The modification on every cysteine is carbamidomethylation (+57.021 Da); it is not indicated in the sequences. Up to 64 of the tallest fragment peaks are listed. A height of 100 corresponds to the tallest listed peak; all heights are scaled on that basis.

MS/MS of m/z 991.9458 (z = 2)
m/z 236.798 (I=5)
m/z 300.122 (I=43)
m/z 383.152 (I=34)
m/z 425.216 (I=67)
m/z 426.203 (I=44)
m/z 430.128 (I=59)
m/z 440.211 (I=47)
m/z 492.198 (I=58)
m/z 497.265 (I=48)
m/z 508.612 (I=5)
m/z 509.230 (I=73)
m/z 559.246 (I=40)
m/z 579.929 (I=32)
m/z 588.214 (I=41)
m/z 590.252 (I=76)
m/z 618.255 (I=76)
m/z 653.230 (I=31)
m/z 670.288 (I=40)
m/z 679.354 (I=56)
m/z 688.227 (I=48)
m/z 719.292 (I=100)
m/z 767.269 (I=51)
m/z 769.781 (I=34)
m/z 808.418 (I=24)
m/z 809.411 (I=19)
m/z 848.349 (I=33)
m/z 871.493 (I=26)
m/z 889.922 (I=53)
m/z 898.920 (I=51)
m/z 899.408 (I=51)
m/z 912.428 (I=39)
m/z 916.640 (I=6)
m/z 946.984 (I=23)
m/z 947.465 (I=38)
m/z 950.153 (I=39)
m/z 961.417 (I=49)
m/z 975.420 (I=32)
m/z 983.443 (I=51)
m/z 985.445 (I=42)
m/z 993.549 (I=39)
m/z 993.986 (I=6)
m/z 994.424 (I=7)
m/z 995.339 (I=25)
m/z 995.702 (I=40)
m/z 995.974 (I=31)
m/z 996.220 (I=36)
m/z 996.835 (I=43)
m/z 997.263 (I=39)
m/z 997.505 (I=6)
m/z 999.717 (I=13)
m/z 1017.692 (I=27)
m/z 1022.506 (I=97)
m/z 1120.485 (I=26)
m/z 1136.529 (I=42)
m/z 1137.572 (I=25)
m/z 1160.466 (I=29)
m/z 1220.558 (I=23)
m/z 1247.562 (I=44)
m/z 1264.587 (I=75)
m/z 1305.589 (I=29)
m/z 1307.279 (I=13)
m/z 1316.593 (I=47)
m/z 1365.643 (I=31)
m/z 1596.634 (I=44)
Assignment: GEGTCITQNSQQCMLKK, probable
Error: -12.6 ppm | Intensity explained: 32% | Measured neutral mass: 1981.877 Da | Stretches of unproven order: G1-E2, G3-I6, S10-Q12, C13-K17
Ions assigned: 679.354 y5+, 1022.506 y8+, 1136.529 y9+, 1264.587 y10+, 1365.643 y11+, 898.920 y15++, 618.255 b6+, 719.292 b7+, 961.417 b9+, 1247.562 y10-NH3+, 889.922 y15-H2O++, 590.252 a6+, 983.443 precursor-NH3++

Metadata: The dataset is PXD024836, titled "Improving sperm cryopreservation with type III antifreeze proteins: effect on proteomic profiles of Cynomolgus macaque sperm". Conditions of this sample: organism: Macaca fascicularis; material: sperm. Protein digestion was performed with trypsin. Note that the instrument was timsTOF Pro.